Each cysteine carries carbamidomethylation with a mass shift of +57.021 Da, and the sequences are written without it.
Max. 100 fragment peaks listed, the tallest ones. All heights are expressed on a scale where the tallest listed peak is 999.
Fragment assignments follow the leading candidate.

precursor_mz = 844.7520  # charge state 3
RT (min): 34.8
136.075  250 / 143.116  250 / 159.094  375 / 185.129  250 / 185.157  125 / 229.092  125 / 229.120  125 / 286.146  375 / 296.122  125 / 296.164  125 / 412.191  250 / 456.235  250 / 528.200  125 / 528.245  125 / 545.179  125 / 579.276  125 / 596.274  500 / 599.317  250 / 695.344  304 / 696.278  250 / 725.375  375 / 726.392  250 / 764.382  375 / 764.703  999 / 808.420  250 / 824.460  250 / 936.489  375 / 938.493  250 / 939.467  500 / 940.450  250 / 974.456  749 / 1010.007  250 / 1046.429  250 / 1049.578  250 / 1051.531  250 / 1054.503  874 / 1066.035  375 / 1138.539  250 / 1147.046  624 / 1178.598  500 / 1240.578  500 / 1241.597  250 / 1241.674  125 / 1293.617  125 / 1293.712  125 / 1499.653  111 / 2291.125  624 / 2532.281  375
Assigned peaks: immonium Y 136.075 | immonium W 159.094 | PFVHDV internal 695.344 | y6 725.375 | y7 824.460 | b9 936.489 | y8 939.467 | y16^2 974.456 | b10 1049.578 | y9 1054.503 | b11 1178.598 | y10 1240.578 | y19 2291.125
Suggested sequence: AGLPFVHDVIENWDDVYEKGTK
Confidence in the match: 0.90
Also possible: -
Modified residues: none
Formula: C116H170N28O36
Theoretical neutral mass: 2531.2333 Da
Precursor error: +0.4 ppm
Cleavages seen: 10 of 21
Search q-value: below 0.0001
Precursor neutral mass: 2531.234 Da

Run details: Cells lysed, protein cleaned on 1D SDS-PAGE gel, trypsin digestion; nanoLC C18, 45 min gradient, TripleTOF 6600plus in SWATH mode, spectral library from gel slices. The sample: organism: Schwanniomyces etchellsii; strain: CECT 11406; material: yeast cells. Enzyme used for proteolysis: trypsin. The mass spectrometer used for acquisition was TripleTOF 6600+.